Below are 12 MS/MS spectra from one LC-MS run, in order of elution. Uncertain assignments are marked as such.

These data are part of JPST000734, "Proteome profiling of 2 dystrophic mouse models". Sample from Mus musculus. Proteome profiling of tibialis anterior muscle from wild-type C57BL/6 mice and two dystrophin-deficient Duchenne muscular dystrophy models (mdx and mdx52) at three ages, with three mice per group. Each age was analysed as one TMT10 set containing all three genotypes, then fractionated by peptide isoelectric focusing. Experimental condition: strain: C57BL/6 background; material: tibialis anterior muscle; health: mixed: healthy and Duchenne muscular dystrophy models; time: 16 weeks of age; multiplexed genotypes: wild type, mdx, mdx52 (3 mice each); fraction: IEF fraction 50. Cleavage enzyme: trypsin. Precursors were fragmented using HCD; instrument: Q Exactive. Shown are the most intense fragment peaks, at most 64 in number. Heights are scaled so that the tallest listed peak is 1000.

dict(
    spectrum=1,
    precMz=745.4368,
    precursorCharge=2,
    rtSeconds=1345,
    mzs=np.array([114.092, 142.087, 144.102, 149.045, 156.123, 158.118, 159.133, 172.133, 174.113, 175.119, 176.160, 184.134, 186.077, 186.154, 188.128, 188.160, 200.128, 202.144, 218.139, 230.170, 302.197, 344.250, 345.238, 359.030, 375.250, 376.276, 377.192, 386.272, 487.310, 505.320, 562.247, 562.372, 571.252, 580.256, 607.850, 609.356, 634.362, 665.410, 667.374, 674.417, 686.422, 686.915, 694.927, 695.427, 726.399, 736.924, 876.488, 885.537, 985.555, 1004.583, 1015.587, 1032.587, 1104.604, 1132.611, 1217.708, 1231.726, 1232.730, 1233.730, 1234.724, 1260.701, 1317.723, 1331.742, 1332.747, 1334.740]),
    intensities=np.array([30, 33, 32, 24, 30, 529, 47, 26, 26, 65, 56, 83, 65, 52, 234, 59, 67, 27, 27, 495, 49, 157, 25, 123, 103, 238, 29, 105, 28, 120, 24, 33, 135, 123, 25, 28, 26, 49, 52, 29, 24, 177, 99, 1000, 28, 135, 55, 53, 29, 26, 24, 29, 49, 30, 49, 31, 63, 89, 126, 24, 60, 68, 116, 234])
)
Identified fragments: 376.276 y1 +K[TMT6plex]; 505.320 y2 +E; 634.362 y3 +E; 876.488 y5 +EL; 1104.604 y6 +K[Succinyl]; 386.272 b1 +[TMT6plex]-R; 985.555 b5; 487.310 y2-H2O; 726.399 b3-NH3; 736.924 parent-NH3 2+; 230.170 tag ion
Peptide matches:
- [TMT6plex]-RK[Succinyl]ELEEK[TMT6plex] - 40%
- other - 60%

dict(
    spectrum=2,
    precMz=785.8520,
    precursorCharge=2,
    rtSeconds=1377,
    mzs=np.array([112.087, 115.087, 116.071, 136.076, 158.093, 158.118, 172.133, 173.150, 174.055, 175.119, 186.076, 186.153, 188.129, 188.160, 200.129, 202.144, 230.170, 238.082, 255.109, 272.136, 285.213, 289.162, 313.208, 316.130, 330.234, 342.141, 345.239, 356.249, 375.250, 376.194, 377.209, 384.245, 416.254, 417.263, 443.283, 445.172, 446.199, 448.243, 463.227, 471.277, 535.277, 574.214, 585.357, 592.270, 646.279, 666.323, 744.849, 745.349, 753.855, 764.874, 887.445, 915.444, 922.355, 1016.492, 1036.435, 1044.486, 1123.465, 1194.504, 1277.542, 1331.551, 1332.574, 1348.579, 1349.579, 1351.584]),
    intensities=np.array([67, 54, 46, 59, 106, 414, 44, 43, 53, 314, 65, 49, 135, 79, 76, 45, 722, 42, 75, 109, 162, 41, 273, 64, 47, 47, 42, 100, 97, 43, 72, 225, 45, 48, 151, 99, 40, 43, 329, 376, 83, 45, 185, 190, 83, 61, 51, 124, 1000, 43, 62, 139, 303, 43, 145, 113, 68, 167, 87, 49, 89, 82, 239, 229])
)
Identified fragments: 175.119 y1 +R; 289.162 y2 +N; 376.194 y3 +S; 463.227 y4 +S; 592.270 y5 +E; 1036.435 y8 +PW[Dioxidation]E; 1123.465 y9 +S; 1194.504 y10 +A; 377.209 b1 +[TMT6plex]-M[Oxidation]; 448.243 b2 +A; 535.277 b3 +S; 158.093 y1-NH3; 272.136 y2-NH3; 446.199 y4-NH3; 922.355 y7-NH3; 384.245 b2-CH4SO; 471.277 b3-CH4SO; 915.444 b6-CH4SO; 1044.486 b7-CH4SO; 753.855 parent-CH4SO 2+; 445.172 int PW[Dioxidation]E; 574.214 int PW[Dioxidation]EE; 112.087 imm(R-NH3); 230.170 tag ion
Peptide matches:
- [TMT6plex]-M[Oxidation]ASPW[Dioxidation]EESSNR - 85%
- other - 15%

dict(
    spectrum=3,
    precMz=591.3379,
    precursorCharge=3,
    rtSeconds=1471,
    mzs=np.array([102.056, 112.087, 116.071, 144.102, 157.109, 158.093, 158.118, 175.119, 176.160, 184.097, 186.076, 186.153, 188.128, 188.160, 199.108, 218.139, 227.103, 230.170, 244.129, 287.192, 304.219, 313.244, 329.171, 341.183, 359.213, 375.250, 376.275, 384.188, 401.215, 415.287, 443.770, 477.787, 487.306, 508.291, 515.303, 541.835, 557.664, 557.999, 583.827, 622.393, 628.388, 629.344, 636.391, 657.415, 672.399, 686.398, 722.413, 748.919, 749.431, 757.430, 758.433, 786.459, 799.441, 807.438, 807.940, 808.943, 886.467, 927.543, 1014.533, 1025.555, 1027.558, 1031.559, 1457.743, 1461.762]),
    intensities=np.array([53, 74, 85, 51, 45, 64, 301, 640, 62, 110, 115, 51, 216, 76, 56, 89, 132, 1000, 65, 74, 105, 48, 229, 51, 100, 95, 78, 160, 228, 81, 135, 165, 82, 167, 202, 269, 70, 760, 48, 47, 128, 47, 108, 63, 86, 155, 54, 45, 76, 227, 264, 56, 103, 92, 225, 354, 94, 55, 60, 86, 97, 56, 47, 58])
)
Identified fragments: 175.119 y1 +R; 401.215 y3 +PE; 443.770 y5 2+ +QK[TMT6plex]; 508.291 y6 2+ +E; 287.192 b1 +[TMT6plex]-G; 515.303 b2 +K[Succinyl]; 628.388 b3 +L; 757.430 b4 +E; 886.467 b5 +E; 1014.533 b6 +Q; 686.398 b7 2+ +K[TMT6plex]; 799.441 b9 2+ +PE; 157.109 y1-H2O; 158.093 y1-NH3; 384.188 y3-NH3; 487.306 a2; 102.056 imm(E); 112.087 imm(R-NH3); 230.170 tag ion
Peptide matches:
- [TMT6plex]-GK[Succinyl]LEEQK[TMT6plex]PER - 90%

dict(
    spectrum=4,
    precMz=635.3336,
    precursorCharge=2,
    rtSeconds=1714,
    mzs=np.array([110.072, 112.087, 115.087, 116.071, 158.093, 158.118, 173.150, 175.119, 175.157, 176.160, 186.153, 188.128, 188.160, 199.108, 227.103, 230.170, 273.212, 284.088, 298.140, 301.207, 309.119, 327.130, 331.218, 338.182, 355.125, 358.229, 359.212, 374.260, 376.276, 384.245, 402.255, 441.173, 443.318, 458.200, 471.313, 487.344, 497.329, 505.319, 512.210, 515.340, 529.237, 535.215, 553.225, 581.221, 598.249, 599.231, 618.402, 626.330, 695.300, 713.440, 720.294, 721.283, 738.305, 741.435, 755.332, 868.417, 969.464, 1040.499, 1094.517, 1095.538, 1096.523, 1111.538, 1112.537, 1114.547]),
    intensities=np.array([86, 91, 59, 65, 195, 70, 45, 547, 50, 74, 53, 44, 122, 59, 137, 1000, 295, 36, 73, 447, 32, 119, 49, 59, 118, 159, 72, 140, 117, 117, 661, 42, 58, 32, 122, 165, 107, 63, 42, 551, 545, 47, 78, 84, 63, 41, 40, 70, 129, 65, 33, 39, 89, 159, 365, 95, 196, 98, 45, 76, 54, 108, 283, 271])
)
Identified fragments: 175.119 y1 +R; 458.200 y4 +D[Dehydrated]GE; 529.237 y5 +A; 755.332 y7 +PE; 868.417 y8 +L; 969.464 y9 +T; 301.207 b1 +[TMT6plex]-A; 402.255 b2 +T; 515.340 b3 +L; 741.435 b5 +PE; 158.093 y1-NH3; 441.173 y4-NH3; 512.210 y5-NH3; 738.305 y7-NH3; 384.245 b2-H2O; 497.329 b3-H2O; 273.212 a1; 374.260 a2; 487.344 a3; 713.440 a5; 626.330 parent-H2O 2+; 199.108 int PE-CO; 227.103 int PE; 284.088 int D[Dehydrated]GE; 298.140 int PEA; 355.125 int EAD[Dehydrated]G; 581.221 int PEAD[Dehydrated]GE; 112.087 imm(R-NH3); 230.170 tag ion
Peptide matches:
- [TMT6plex]-ATLPEAD[Dehydrated]GER - 75%
- [TMT6plex]-ATLPEADGE[Dehydrated]R - 10%

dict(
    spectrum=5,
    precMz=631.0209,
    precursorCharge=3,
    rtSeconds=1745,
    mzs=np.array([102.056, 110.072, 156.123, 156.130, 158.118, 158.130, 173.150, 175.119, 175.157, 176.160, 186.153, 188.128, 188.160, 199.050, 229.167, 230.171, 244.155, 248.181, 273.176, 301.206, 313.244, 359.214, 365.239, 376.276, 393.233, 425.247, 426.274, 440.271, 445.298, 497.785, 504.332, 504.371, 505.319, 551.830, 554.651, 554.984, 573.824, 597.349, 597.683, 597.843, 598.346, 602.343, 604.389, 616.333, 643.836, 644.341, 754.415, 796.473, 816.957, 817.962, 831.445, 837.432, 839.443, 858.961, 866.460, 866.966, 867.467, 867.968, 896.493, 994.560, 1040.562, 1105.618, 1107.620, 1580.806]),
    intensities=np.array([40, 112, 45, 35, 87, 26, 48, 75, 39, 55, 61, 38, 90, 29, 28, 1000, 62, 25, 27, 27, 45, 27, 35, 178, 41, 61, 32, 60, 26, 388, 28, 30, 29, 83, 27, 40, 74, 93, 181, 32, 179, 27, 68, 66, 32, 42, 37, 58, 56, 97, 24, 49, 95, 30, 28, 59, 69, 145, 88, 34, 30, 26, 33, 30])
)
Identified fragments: 376.276 y1 +K[TMT6plex]; 604.389 y2 +K[Succinyl]; 896.493 y4 +YE; 393.233 b1 +[TMT6plex]-Y; 440.271 b3 2+ +K[TMT6plex]E; 994.560 b4 +D; 497.785 b4 2+; 643.836 b6 2+ +YE; 365.239 a1; 102.056 imm(E); 230.171 tag ion; 644.341 b6 2+ 13C
Peptide matches:
- [TMT6plex]-YK[TMT6plex]EDYEK[Succinyl]K[TMT6plex] at M+1 - 90%

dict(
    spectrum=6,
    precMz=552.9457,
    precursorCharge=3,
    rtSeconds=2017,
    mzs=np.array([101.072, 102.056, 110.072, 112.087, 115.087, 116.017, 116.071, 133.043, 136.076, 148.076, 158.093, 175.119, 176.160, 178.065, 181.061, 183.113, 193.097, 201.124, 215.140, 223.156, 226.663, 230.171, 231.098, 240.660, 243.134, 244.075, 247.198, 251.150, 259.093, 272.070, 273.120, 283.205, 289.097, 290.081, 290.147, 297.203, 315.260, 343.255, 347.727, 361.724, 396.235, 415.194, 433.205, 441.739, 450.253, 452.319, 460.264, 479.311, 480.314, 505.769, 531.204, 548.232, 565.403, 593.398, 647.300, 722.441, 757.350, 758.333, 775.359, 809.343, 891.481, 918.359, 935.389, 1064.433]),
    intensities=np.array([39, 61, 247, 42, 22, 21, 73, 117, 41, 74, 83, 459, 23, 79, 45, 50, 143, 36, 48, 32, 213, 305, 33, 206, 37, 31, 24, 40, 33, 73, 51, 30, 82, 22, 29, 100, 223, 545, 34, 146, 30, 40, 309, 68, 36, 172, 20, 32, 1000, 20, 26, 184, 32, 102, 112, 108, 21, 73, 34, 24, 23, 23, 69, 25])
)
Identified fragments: 175.119 y1 +R; 290.147 y2 +D; 433.205 y3 +E[Methyl]; 548.232 y4 +D; 647.300 y5 +V; 775.359 y6 +Q; 935.389 y7 +C[Carbamidomethyl]; 1064.433 y8 +E; 343.255 b1 +[TMT6plex]-I; 480.314 b2 +H; 240.660 b2 2+; 593.398 b3 +L; 297.203 b3 2+; 722.441 b4 +E; 361.724 b4 2+; 441.739 b5 2+ +C[Carbamidomethyl]; 505.769 b6 2+ +Q; 158.093 y1-NH3; 273.120 y2-NH3; 415.194 y3-H2O; 531.204 y4-NH3; 757.350 y6-H2O; 758.333 y6-NH3; 918.359 y7-NH3; 315.260 a1; 452.319 a2; 565.403 a3; 215.140 int LE-CO; 223.156 int HL-CO; 231.098 int DE[Methyl]-CO; 243.134 int LE; 251.150 int HL; 259.093 int DE[Methyl]; 272.070 int EC[Carbamidomethyl]-H2O; 289.097 int C[Carbamidomethyl]Q; 290.081 int EC[Carbamidomethyl]; 101.072 imm(Q); 102.056 imm(E); 110.072 imm(H); 112.087 imm(R-NH3); 133.043 imm(C(cam)); 230.171 tag ion
Peptide matches:
- [TMT6plex]-IHLEC[Carbamidomethyl]QVDE[Methyl]DR - 90%

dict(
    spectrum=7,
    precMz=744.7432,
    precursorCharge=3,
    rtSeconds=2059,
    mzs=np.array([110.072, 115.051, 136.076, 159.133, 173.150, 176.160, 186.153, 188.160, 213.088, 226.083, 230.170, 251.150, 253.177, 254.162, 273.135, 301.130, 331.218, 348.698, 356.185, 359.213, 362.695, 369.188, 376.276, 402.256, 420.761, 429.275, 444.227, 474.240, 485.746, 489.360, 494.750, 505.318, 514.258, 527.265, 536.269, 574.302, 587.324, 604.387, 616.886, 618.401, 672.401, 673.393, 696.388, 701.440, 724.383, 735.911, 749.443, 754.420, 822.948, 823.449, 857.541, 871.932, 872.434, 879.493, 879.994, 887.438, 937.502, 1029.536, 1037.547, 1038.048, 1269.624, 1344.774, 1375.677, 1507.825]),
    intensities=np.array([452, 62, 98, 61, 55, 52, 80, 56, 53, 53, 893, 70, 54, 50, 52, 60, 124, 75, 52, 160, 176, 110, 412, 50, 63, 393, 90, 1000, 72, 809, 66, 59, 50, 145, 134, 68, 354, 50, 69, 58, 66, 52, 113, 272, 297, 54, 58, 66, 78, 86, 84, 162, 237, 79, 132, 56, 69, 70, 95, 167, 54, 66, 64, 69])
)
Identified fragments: 376.276 y1 +K[TMT6plex]; 489.360 y2 +I; 604.387 y3 +D; 701.440 y4 +P; 857.541 y5 +R; 429.275 y5 2+; 1344.774 y10; 1507.825 y11 +Y; 754.420 y11 2+; 822.948 y12 2+ +H; 879.493 y13 2+ +L; 359.213 b1 +[TMT6plex]-E; 474.240 b2 +N[Deamidated]; 587.324 b3 +L; 724.383 b4 +H; 362.695 b4 2+; 444.227 b5 2+ +Y; 494.750 b6 2+ +T; 871.932 b13 2+; 420.761 y5-NH3 2+; 485.746 b6-H2O 2+; 536.269 b7-H2O 2+; 331.218 a1; 696.388 a4; 213.088 int PD; 251.150 int LH; 254.162 int RP; 273.135 int HY-CO; 301.130 int HY; 369.188 int DRP; 110.072 imm(H); 136.076 imm(Y); 230.170 tag ion; 823.449 y12 2+ 13C; 872.434 b13 2+ 13C; 879.994 y13 2+ 13C
Peptide matches:
- [TMT6plex]-EN[Deamidated]LHYTTVADRPDIK[TMT6plex] at M+1 - 90%

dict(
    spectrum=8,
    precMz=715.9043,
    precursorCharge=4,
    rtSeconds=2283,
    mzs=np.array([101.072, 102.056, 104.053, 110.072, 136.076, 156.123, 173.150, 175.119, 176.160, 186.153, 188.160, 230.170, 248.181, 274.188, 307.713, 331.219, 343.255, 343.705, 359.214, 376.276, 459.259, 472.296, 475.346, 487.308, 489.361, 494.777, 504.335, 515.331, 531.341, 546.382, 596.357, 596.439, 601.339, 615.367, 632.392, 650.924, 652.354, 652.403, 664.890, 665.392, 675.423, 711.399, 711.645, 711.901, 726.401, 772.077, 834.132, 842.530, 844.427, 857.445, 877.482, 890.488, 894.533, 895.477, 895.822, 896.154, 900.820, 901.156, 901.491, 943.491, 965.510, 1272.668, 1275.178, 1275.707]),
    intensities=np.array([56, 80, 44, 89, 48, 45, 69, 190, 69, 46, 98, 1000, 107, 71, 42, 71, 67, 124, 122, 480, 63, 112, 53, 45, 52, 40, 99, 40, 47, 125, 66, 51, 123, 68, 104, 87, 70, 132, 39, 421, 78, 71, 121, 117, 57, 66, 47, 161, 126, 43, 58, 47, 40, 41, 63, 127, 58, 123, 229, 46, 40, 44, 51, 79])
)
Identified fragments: 376.276 y1 +K[TMT6plex]; 475.346 y2 +V; 546.382 y3 +A; 675.423 y4 +E; 515.331 y9 3+; 596.357 y11 3+ +NE; 834.132 y17 3+; 359.214 b1 +[TMT6plex]-E; 472.296 b2 +L; 601.339 b3 +E; 844.427 b5 +NE; 943.491 b6 +V; 331.219 a1; 615.367 int EQK[TMT6plex]; 101.072 imm(Q); 102.056 imm(E); 230.170 tag ion
Peptide matches:
- [TMT6plex]-ELENEVENEQK[TMT6plex]RNIEAVK[TMT6plex] at M+2 - 98%

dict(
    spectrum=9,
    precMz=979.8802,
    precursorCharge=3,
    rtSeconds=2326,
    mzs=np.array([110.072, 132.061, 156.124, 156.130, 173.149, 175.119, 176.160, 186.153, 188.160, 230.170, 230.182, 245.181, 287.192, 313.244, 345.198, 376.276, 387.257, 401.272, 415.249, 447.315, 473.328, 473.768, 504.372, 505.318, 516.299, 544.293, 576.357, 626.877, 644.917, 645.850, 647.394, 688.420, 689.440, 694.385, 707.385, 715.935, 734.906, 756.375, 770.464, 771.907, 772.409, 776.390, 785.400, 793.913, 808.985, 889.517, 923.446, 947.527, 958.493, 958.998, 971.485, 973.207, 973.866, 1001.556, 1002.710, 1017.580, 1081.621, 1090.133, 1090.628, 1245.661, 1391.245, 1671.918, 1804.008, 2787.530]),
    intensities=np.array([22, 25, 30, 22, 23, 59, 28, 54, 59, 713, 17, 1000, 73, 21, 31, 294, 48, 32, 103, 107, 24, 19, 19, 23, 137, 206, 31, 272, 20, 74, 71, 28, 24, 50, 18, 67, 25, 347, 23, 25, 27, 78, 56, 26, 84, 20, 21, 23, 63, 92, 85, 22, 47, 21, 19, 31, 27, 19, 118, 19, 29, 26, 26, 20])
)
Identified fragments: 376.276 y1 +K[TMT6plex]; 447.315 y2 +A; 576.357 y3 +E; 647.394 y4 +A; 889.517 y6 +LE; 1017.580 y7 +Q; 1090.133 y15 2+; 287.192 b1 +[TMT6plex]-G; 415.249 b2 +Q; 544.293 b3 +E; 756.375 b5 +PD; 1081.621 y15-NH3 2+; 387.257 a2; 516.299 a3; 973.207 parent-NH3 3+; 110.072 imm(H); 230.170 tag ion; 1090.628 y15 2+ 13C
Peptide matches:
- [TMT6plex]-GQEPDPSLLEQHK[TMT6plex]QLEAEAK[TMT6plex] at M+3 - 98%

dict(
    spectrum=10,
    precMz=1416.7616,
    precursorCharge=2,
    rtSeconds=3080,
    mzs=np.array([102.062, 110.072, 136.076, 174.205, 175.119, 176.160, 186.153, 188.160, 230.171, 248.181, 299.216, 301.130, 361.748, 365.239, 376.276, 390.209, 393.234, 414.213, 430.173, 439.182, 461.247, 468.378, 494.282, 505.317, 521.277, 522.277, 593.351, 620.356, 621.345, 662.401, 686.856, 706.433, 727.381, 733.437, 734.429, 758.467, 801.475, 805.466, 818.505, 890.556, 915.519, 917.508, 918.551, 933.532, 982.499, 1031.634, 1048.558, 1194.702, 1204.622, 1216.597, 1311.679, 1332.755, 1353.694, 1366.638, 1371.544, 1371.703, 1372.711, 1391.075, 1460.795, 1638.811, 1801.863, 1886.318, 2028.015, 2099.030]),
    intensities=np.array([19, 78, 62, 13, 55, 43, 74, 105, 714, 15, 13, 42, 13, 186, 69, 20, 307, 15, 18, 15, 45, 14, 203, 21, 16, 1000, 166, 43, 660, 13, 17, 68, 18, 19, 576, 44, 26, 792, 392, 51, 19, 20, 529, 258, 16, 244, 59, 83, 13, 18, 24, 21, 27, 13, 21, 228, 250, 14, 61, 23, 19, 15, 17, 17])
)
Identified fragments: 175.119 y1 +R; 390.209 y3 +SQ; 461.247 y4 +A; 818.505 y5 +K[TMT6plex]; 933.532 y6 +D; 1048.558 y7 +D; 1371.703 y10 +PPE; 393.234 b1 +[TMT6plex]-Y; 522.277 b2 +E; 621.345 b3 +V; 734.429 b4 +L; 805.466 b5 +A; 918.551 b6 +L; 1031.634 b7 +L; 1194.702 b8 +Y; 1460.795 b10 +HE; 801.475 y5-NH3; 915.519 y6-H2O; 1353.694 y10-H2O; 365.239 a1; 494.282 a2; 593.351 a3; 706.433 a4; 890.556 a6; 301.130 int YH; 414.213 int LYH; 430.173 int YHE; 439.182 int PPED; 110.072 imm(H); 136.076 imm(Y); 230.171 tag ion; 1372.711 y10 13C
Peptide matches:
- [TMT6plex]-YEVLALLYHEPPEDDK[TMT6plex]ASQR at M+1 - 99%

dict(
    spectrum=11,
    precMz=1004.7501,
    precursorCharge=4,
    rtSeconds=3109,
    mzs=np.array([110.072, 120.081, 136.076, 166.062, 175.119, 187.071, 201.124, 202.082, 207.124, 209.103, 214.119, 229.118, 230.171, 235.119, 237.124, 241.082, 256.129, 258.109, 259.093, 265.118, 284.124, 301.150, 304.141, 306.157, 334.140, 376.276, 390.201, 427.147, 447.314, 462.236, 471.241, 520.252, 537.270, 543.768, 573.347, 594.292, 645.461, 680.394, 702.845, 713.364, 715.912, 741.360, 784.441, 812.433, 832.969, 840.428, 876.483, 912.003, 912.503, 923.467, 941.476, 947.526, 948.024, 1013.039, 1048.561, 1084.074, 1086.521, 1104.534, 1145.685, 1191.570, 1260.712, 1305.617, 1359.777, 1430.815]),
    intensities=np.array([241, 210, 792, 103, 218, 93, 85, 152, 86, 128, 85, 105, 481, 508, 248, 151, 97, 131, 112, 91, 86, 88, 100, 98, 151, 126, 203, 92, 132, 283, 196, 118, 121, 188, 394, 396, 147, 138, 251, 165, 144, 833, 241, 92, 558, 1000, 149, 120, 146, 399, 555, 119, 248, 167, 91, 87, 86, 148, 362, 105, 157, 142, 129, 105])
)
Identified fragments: 175.119 y1 +R; 645.461 y3 +LK[TMT6plex]; 1145.685 y8; 573.347 y8 2+; 1260.712 y9 +D; 1359.777 y10 +V; 680.394 y10 2+; 1430.815 y11 +A; 715.912 y11 2+; 784.441 y12 2+ +H; 832.969 y13 2+ +P; 876.483 y14 2+ +S; 912.003 y15 2+ +A; 947.526 y16 2+ +A; 1013.039 y17 2+ +M; 1048.561 y18 2+ +A; 1084.074 y19 2+ +A; 390.201 b1 +[TMT6plex]-C[Carbamidomethyl]; 537.270 b2 +F; 594.292 b3 +G; 741.360 b4 +F; 840.428 b5 +V; 941.476 b6 +T; 1104.534 b7 +Y; 1191.570 b8 +S; 1305.617 b9 +N; 923.467 b6-H2O; 1086.521 b7-H2O; 713.364 a4; 812.433 a5; 187.071 int AD; 201.124 int VT; 202.082 int SN; 207.124 int PH-CO; 209.103 int HA; 214.119 int NV; 229.118 int VE; 235.119 int PH; 237.124 int TY-CO; 241.082 int EE-H2O; 256.129 int ASP; 258.109 int ADA; 259.093 int EE; 265.118 int TY; 301.150 int SNV; 306.157 int PHA; 520.252 int PHAVD; 110.072 imm(H); 120.081 imm(F); 136.076 imm(Y); 230.171 tag ion; 912.503 y15 2+ 13C; 948.024 y16 2+ 13C
Peptide matches:
- [TMT6plex]-C[Carbamidomethyl]FGFVTYSNVEEADAAMAASPHAVDGNTVELK[TMT6plex]R at M+1 - 99%

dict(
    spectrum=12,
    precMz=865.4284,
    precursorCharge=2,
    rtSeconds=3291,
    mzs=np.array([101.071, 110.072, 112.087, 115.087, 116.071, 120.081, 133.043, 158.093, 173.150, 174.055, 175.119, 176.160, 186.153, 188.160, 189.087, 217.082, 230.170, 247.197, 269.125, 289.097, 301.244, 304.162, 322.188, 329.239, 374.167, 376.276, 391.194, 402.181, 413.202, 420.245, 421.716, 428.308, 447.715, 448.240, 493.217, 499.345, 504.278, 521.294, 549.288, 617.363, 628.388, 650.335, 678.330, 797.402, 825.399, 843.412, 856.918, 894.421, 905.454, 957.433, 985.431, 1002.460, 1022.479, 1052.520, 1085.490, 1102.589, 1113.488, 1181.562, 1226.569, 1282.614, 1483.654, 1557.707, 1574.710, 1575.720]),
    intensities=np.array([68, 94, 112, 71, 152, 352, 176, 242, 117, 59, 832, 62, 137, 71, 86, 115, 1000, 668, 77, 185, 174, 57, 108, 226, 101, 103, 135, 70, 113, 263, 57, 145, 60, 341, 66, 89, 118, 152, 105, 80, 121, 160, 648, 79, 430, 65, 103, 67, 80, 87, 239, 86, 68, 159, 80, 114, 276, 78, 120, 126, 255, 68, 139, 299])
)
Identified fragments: 175.119 y1 +R; 304.162 y2 +E; 391.194 y3 +S; 504.278 y4 +L; 617.363 y5 +L; 905.454 y7 +C[Carbamidomethyl]Q; 1052.520 y8 +F; 1181.562 y9 +E; 1282.614 y10 +T; 448.240 b1 +[TMT6plex]-W[Dioxidation]; 549.288 b2 +T; 678.330 b3 +E; 825.399 b4 +F; 985.431 b5 +C[Carbamidomethyl]; 1113.488 b6 +Q; 1226.569 b7 +L; 158.093 y1-NH3; 374.167 y3-NH3; 420.245 a1; 521.294 a2; 650.335 a3; 797.402 a4; 957.433 a5; 1085.490 a6; 856.918 parent-NH3 2+; 189.087 int SE-CO; 217.082 int SE; 289.097 int C[Carbamidomethyl]Q; 402.181 int C[Carbamidomethyl]QL; 101.071 imm(Q); 112.087 imm(R-NH3); 120.081 imm(F); 133.043 imm(C(cam)); 230.170 tag ion
Peptide matches:
- [TMT6plex]-W[Dioxidation]TEFC[Carbamidomethyl]QLLSER - 90%